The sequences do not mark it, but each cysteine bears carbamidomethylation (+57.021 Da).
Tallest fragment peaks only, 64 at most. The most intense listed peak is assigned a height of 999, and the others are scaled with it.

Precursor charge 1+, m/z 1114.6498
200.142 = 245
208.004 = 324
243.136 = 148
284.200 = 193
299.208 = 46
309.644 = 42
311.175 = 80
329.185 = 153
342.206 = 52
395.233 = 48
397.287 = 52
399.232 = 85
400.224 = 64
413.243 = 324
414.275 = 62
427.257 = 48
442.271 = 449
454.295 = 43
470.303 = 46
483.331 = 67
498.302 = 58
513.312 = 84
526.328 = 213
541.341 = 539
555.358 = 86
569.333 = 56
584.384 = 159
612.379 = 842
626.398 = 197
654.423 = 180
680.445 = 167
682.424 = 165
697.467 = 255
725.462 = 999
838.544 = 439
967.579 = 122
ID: [Acetyl]-VTAKAVLDQK, confident
Elemental formula: C49H87N13O16
Theoretical neutral mass: 1113.6394 Da
Matched intensity: 47%
Bonds covered: 5 of 9
Order not fixed by the main ion series: V1-T2, A3-K4, D8-K10
Interpreted peaks: 243.136 is b2+, 442.271 is b4+, 513.312 is b5+, 612.379 is b6+, 725.462 is b7+, 414.275 is a4+, 584.384 is a6+, 697.467 is a7+, 284.200 is int. AVL, 299.208 is int. KAV, 399.232 is int. AVLD

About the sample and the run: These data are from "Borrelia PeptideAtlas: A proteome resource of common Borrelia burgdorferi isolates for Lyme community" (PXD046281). Taxon: Borreliella burgdorferi. Conditions of this sample: strain: B31; time: stationary phase; method: Q Exactive.